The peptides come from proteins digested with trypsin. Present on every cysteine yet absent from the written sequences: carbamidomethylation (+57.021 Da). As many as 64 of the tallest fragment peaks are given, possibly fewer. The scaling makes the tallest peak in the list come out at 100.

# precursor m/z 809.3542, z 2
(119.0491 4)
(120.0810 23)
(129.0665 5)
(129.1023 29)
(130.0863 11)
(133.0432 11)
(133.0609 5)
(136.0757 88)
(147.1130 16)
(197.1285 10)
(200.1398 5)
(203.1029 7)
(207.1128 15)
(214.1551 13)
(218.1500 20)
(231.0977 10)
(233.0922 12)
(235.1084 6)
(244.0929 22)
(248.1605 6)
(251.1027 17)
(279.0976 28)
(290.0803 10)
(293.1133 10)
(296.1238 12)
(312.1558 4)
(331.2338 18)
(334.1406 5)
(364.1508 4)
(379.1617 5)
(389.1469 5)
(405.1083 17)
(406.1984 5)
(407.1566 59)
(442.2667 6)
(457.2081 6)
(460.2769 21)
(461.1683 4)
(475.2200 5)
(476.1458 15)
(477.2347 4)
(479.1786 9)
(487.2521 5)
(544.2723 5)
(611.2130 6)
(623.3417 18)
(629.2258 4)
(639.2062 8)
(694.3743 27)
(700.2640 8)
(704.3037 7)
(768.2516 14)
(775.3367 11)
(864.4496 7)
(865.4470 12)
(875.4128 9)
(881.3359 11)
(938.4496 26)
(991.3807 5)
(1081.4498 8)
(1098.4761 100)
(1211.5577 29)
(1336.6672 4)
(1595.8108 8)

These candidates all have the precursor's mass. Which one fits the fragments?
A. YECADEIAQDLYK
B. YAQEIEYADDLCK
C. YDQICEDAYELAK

C, namely YDQICEDAYELAK. Number of matched b and y ions: 5 for A, 2 for B and 11 for C.

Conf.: probable, 90%
Annotated peaks: 129.1023 is y1-H2O, 130.0863 is y1-NH3, 133.0432 is immonium C(cam), 136.0757 is immonium Y, 147.1130 is y1, 200.1398 is y2-H2O, 207.1128 is AY-CO internal, 218.1500 is y2, 235.1084 is AY internal, 244.0929 is DQ internal, 251.1027 is a2, 279.0976 is b2, 290.0803 is CE internal, 293.1133 is YE internal, 331.2338 is y3, 364.1508 is AYE internal, 379.1617 is a3, 389.1469 is b3-H2O, 405.1083 is CED internal, 406.1984 is YEL internal, 407.1566 is b3, 442.2667 is y4-H2O, 460.2769 is y4, 476.1458 is CEDA internal, 477.2347 is AYEL internal, 479.1786 is EDAY internal, 623.3417 is y5, 694.3743 is y6, 938.4496 is y8, 1081.4498 is y9-NH3, 1098.4761 is y9, 1211.5577 is y10